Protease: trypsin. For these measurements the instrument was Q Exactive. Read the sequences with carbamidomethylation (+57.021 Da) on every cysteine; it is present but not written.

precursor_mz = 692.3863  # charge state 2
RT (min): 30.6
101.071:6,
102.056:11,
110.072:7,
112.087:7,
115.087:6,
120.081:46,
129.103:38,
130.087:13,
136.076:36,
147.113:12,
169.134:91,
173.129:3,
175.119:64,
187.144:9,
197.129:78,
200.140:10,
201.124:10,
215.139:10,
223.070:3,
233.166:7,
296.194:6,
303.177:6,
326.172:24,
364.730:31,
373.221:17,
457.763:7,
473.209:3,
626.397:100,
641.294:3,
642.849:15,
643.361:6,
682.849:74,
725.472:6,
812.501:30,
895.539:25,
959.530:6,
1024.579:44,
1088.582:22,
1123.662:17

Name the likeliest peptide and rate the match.
1. VPVEM[Oxidation]SVPLIQR (prob. 0.99)

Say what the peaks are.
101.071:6 [imm. Q],
102.056:11 [imm. E],
110.072:7 [unassigned],
112.087:7 [imm. R-NH3],
115.087:6 [unassigned],
120.081:46 [unassigned],
129.103:38 [unassigned],
130.087:13 [unassigned],
136.076:36 [unassigned],
147.113:12 [unassigned],
169.134:91 [a2],
173.129:3 [unassigned],
175.119:64 [y1],
187.144:9 [unassigned],
197.129:78 [b2],
200.140:10 [unassigned],
201.124:10 [unassigned],
215.139:10 [unassigned],
223.070:3 [unassigned],
233.166:7 [unassigned],
296.194:6 [b3],
303.177:6 [y2],
326.172:24 [internal PVE],
364.730:31 [unassigned],
373.221:17 [unassigned],
457.763:7 [unassigned],
473.209:3 [internal PVEM[Oxidation]],
626.397:100 [y5],
641.294:3 [b6-H2O],
642.849:15 [y11 2+],
643.361:6 [unassigned],
682.849:74 [unassigned],
725.472:6 [y6],
812.501:30 [y7],
895.539:25 [y8-CH4SO],
959.530:6 [y8],
1024.579:44 [y9-CH4SO],
1088.582:22 [y9],
1123.662:17 [unassigned]

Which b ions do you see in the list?
b2 and b3.

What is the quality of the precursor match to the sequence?
The theoretical value, m/z 692.3869, yields a relative error of -0.8 ppm.

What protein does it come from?
2,4-dienoyl-coa reductase fadh1 (LMXM_32_0830, E9B3R5), residues 141 to 152.